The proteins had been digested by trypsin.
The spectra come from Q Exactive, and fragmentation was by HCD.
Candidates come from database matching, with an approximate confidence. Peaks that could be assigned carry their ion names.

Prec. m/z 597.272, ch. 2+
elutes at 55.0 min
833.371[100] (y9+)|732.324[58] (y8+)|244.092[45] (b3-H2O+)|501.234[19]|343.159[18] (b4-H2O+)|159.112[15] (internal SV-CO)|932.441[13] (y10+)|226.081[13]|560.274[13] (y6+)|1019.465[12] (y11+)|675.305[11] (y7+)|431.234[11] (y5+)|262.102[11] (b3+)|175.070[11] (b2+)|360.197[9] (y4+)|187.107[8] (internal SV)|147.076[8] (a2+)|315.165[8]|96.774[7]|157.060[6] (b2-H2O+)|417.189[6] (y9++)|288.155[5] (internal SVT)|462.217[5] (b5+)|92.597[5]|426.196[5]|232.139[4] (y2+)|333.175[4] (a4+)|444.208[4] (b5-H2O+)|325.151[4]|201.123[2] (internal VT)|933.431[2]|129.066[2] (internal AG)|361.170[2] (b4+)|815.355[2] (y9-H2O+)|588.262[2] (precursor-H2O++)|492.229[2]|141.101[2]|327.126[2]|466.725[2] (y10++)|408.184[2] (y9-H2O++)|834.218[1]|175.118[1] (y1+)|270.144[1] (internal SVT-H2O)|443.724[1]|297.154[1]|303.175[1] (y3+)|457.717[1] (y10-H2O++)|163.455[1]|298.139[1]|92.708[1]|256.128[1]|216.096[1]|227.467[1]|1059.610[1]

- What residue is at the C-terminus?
  Residue: arginine (R).

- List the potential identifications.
  - SSSVTGDEAGAGR (0.99)

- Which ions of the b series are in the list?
  b2, b3, b4 and b5.

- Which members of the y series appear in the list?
  y1, y2, y3, y4, y5, y6, y7, y8, y9, y10 and y11.

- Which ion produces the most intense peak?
  The peak at m/z 833.371 is the ion y9+, which here means the last 9 residues (TGDEAGAGR), charge 1+.